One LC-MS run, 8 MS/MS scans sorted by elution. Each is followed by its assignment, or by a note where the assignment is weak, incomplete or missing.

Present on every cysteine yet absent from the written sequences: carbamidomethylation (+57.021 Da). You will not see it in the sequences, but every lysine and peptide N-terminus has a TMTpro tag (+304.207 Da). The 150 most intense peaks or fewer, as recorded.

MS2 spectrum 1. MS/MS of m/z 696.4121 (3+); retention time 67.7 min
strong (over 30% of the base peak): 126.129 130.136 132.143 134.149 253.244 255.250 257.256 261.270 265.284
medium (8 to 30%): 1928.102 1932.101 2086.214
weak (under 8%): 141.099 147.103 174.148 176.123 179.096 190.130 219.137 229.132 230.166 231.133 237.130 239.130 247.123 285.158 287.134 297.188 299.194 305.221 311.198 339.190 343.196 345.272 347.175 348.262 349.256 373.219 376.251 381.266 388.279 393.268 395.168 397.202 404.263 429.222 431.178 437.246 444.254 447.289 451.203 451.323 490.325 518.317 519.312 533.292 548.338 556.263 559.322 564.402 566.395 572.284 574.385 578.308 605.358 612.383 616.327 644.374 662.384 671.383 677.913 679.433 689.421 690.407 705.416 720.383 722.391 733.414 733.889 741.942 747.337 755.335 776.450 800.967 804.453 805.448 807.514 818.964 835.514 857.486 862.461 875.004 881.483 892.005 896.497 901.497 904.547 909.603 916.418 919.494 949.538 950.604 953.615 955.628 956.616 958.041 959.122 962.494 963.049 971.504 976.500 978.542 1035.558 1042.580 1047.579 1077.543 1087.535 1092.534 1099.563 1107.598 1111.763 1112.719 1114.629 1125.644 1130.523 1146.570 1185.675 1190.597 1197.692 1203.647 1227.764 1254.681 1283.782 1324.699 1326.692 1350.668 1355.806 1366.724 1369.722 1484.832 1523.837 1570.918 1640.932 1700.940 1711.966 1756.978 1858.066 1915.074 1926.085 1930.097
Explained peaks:
y1 +K	451.323
y2 +I	564.402
y3 +D	679.433
y6 +GDK	1283.782
y7++ +A	677.913
y9++ +GA	741.942
y11 +AS	1640.932
y12 +A	1711.966
b1 +A	376.251
b2 +A	447.289
b3 +A	518.317
b4 +S	605.358
b5 +G	662.384
b6 +A	733.414
b7 +A	804.453
b9 +GD	976.500
b11 +KD	1523.837
b12++ +I	818.964
y10-H2O++	776.450
b5-H2O	644.374
a1	348.262
a3	490.325
a6	705.416
precursor-H2O+++	690.407
reporter ion	126.129
reporter ion	130.136
reporter ion	132.143
reporter ion	134.149
Best hit: AAASGAAGDKDIK
Confidence: 0.90
Modified residues: only the fixed ones

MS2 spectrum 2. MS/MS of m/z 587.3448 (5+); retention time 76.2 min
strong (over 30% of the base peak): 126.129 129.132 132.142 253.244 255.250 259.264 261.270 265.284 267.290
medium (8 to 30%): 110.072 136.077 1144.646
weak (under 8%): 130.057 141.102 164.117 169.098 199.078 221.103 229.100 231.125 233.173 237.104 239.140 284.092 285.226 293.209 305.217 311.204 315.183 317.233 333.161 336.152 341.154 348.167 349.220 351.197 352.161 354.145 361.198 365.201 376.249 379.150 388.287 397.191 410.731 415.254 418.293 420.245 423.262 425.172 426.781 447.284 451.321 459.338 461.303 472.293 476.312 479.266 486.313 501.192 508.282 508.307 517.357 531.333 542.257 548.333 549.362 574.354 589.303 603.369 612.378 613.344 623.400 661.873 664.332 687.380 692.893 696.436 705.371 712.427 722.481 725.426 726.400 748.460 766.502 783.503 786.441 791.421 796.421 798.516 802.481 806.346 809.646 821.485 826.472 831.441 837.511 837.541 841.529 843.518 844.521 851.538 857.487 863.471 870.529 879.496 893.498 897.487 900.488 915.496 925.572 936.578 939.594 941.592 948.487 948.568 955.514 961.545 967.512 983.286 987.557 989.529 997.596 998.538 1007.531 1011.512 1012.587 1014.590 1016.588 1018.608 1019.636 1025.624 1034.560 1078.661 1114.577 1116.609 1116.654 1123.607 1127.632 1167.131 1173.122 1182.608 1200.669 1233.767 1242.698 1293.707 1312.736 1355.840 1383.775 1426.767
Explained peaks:
y1 +K	451.321
y4++ +VDK	549.362
b1 +D	420.245
b2++ +K	426.781
b3++ +Y	508.307
b4 +E	1144.646
b6 +PA	1312.736
b7 +A	1383.775
y9-NH3++	802.481
b3-H2O	997.596
b4-NH3	1127.632
a4	1116.654
imm H	110.072
imm Y	136.077
tag ion	305.217
reporter ion	126.129
reporter ion	129.132
reporter ion	132.142
Best hit: DKYEPAAVSEHVDKK
Confidence: 0.90
Modified residues: only the fixed ones

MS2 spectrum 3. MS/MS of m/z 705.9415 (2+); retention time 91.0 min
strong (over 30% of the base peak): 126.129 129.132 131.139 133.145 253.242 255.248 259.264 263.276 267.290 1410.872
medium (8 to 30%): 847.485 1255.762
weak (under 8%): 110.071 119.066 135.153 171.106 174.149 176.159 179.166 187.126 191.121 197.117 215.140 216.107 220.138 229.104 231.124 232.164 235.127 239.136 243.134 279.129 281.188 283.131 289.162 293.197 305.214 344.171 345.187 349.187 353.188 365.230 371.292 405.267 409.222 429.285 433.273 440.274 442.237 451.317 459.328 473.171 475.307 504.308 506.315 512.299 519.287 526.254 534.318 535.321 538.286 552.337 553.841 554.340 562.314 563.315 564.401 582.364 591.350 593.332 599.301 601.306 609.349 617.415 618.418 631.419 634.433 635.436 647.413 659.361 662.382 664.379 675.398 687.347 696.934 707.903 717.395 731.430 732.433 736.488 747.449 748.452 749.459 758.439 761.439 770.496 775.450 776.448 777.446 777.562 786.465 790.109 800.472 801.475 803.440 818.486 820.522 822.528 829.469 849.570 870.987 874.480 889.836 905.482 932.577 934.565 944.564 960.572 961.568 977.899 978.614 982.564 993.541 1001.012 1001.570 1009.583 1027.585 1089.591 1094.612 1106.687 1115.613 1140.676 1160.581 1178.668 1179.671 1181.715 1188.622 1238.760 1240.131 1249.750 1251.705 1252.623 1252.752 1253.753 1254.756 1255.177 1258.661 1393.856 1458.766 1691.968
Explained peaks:
y1 +K	451.317
y2 +L	564.401
y3 +A	635.436
y4 +T	736.488
y5 +L	849.570
y6 +E	978.614
b1 +Q	433.273
b2 +E	562.314
b3 +L	675.398
b4 +T	776.448
b5 +A	847.485
b6 +L	960.572
b4-H2O	758.439
b5-H2O	829.469
a2	534.318
a3	647.413
a4	748.452
a6	932.577
precursor-H2O++	696.934
precursor	1410.872
tag ion	305.214
reporter ion	126.129
reporter ion	129.132
reporter ion	131.139
reporter ion	133.145
reporter ion	135.153
a2 iso1	535.321
b2 iso1	563.315
b4 iso1	777.446
b6 iso1	961.568
Best hit: QELTALK
Confidence: 0.90
Modified residues: only the fixed ones

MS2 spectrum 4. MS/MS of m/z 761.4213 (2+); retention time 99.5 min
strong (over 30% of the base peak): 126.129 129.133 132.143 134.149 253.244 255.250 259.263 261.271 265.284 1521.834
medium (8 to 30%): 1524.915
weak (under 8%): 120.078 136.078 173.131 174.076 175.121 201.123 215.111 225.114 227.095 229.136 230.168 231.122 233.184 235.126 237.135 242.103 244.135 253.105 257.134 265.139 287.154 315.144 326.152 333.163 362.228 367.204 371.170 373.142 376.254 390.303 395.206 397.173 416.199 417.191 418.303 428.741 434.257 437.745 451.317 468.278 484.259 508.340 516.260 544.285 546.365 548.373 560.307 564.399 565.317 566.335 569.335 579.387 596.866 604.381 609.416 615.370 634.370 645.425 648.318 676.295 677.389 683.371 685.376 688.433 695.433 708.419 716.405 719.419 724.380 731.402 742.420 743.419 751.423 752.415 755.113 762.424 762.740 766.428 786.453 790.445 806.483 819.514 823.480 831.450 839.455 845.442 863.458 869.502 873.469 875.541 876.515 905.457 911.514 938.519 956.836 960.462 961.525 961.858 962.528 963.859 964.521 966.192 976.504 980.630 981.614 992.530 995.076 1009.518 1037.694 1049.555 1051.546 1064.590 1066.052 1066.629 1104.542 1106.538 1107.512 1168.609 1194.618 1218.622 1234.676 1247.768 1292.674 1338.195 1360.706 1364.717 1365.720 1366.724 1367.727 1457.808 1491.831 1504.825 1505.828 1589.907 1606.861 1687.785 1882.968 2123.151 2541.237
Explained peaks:
y1 +R	175.121
y5	560.307
y7 +GV	716.405
y8 +E	845.442
y9 +M	976.504
y10 +Q	1104.542
b1 +L	418.303
b2 +Q	546.365
b3 +M	677.389
b5 +EG	863.458
b7 +VS	1049.555
a1	390.303
precursor-H2O++	752.415
precursor	1521.834
reporter ion	126.129
reporter ion	129.133
reporter ion	132.143
reporter ion	134.149
Best hit: LQMEGVSLGQR
Confidence: 0.90
Modified residues: only the fixed ones

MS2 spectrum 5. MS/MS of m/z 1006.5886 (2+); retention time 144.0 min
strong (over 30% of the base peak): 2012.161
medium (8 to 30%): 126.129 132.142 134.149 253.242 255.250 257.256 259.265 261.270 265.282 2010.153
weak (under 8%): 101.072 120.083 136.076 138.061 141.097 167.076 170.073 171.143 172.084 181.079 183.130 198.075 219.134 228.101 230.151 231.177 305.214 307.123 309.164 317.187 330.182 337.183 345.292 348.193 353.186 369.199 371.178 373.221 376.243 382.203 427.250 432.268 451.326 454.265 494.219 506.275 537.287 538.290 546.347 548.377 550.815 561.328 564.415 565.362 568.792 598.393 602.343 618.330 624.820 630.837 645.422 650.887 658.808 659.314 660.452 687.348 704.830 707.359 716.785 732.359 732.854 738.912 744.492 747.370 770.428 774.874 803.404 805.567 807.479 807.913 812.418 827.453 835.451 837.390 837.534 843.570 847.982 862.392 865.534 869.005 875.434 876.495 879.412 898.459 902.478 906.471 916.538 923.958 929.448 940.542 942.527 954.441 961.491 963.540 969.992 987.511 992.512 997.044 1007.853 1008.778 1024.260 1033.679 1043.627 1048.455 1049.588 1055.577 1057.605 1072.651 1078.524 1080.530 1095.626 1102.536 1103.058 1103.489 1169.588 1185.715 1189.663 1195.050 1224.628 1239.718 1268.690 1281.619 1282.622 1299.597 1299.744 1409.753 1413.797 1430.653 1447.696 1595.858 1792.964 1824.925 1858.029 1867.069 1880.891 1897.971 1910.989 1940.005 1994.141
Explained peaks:
y1 +K	451.326
y2 +F	598.393
y4 +GD	770.428
y5 +G	827.453
y6 +L	940.542
y7 +D	1055.577
y9 +VN	1268.690
b3 +GAL	546.347
b4 +V	645.422
b5 +V	744.492
b6 +V	843.570
b8 +ND	1072.651
b9 +L	1185.715
b11 +GG	1299.744
precursor	2012.161
imm F	120.083
tag ion	305.214
reporter ion	126.129
reporter ion	132.142
reporter ion	134.149
Best hit: GALVVVNDLGGDFK
Confidence: 0.60

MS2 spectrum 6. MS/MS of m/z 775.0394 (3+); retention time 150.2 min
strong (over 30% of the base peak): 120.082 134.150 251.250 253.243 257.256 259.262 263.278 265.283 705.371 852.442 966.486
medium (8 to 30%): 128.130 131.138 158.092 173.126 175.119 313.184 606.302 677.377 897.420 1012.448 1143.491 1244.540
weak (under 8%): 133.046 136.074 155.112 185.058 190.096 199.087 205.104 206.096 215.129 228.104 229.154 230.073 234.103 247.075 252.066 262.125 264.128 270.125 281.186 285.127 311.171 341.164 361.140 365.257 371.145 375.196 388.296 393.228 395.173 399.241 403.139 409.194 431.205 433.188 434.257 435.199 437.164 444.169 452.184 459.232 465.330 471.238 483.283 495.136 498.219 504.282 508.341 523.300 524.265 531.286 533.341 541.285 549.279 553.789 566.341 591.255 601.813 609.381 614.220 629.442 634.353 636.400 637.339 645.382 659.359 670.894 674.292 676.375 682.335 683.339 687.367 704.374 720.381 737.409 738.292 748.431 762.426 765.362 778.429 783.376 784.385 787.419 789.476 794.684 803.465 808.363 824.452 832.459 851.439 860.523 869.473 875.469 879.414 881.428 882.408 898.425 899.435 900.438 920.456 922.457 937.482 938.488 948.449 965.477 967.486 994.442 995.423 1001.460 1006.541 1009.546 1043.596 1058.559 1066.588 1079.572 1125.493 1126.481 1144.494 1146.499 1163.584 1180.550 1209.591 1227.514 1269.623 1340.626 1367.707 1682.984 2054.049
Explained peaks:
y1 +R	175.119
y5	682.335
y6 +T	783.376
y7 +N	897.420
y8 +D	1012.448
y9 +M	1143.491
y10 +T	1244.540
b1 +E	434.257
b2 +D	549.279
b3 +G	606.302
b4 +V	705.371
b5 +F	852.442
b6 +N	966.486
b7 +I	1079.572
y1-NH3	158.092
y6-H2O	765.362
y7-H2O	879.414
y8-H2O	994.442
y8-NH3	995.423
y8-NH3++	498.219
y9-H2O	1125.493
y9-NH3	1126.481
y10-NH3	1227.514
b4-H2O	687.367
b8-NH3	1163.584
a4	677.377
a5	824.452
a6	938.488
int MD	247.075
imm F	120.082
reporter ion	128.130
reporter ion	131.138
reporter ion	134.150
y5 iso1	683.339
y6 iso1	784.385
y7 iso1	898.425
y7 iso2	899.435
y7 iso3	900.438
b6 iso1	967.486
y9 iso1	1144.494
Best hit: EDGVFNITMDNTCSLFR
Confidence: 0.99
Modified residues: only the fixed ones

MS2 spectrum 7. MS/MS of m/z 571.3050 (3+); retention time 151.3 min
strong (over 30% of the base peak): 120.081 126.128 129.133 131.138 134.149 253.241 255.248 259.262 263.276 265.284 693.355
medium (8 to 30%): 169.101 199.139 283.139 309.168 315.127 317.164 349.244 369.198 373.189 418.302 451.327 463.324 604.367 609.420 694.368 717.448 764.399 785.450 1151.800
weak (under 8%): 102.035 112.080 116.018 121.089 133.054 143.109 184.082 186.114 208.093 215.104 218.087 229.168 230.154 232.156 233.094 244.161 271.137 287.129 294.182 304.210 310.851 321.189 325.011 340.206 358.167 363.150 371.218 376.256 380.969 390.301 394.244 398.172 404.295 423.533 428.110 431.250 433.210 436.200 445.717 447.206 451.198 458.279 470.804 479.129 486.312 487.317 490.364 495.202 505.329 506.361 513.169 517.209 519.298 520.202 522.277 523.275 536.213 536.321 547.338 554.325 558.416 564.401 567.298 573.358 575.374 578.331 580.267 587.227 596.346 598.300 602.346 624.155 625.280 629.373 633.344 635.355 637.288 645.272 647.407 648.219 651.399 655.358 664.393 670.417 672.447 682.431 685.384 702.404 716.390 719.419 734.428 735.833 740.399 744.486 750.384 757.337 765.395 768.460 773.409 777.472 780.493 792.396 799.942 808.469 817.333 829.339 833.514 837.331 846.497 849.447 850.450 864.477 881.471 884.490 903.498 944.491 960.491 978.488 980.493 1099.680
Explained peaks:
y4	522.277
y5 +L	635.355
y6 +V	734.428
y7 +D	849.447
b1 +L	418.302
b2 +C	578.331
b3 +D	693.355
b4 +A	764.399
b6 +VD	978.488
y7-CH4SO	785.450
b6-H2O	960.491
a1	390.301
reporter ion	126.128
reporter ion	129.133
reporter ion	131.138
reporter ion	134.149
y7 iso1	850.450
Best hit: LCDAVDVLLSM(ox)R
Confidence: 0.90
Modified residues: oxidation on M11

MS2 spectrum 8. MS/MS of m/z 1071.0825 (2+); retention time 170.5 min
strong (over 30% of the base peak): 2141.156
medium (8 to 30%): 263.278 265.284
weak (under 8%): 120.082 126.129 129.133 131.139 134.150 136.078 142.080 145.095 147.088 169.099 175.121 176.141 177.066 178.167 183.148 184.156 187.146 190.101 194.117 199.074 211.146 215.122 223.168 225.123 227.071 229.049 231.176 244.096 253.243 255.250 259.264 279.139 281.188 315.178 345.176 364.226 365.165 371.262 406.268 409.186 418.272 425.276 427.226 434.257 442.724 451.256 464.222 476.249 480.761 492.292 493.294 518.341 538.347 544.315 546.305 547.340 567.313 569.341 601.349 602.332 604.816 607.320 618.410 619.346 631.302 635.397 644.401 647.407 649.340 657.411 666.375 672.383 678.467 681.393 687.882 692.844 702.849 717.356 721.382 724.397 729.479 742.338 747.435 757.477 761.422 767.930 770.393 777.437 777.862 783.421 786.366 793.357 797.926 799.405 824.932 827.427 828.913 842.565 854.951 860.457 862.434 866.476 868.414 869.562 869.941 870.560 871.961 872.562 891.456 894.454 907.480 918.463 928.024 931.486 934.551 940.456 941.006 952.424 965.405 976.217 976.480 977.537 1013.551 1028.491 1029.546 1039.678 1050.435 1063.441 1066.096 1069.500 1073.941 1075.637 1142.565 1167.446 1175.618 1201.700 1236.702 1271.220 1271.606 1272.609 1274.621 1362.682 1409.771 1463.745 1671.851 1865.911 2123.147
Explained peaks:
y1 +R	175.121
y4 +GIF	492.292
y5 +D	607.320
y8 +FGE	940.456
y11 +PAY	1271.606
y12++ +L	692.844
y14++ +PL	797.926
b1 +E	434.257
b2 +L	547.340
b3 +P	644.401
b4 +L	757.477
b5 +L	870.560
b8 +PAY	1201.700
a1	406.268
a4	729.479
a5	842.565
precursor	2141.156
imm F	120.082
imm Y	136.078
reporter ion	126.129
reporter ion	129.133
reporter ion	131.139
reporter ion	134.150
y4 iso1	493.294
y11 iso1	1272.609
Best hit: ELPLLPAYFGEDGIFR
Confidence: 0.90
Modified residues: only the fixed ones

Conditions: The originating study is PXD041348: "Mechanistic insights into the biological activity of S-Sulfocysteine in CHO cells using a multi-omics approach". The sample material stems from Cricetulus griseus. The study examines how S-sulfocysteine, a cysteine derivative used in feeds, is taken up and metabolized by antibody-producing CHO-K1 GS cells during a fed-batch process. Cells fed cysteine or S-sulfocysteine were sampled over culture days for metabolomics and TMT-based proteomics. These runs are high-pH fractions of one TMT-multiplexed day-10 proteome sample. Digestion: trypsin. Recorded on timsTOF Pro.